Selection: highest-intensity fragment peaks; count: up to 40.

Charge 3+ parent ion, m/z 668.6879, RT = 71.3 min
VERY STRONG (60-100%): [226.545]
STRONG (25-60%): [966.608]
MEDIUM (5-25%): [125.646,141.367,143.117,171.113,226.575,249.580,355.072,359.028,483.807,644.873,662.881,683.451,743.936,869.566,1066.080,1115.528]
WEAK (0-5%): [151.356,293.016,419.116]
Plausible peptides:
* GIEM[Oxidation]AYEEVPSVLGRPIK [0.60]
Peak annotations: 966.608: y9, 143.117: a2, 483.807: y9++, 171.113: b2, 683.451: y6

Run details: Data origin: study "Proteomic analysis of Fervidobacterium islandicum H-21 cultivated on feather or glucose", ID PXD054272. The biological material was derived from Fervidobacterium islandicum. Digestion protease: trypsin. Instrument = Orbitrap Exploris 480.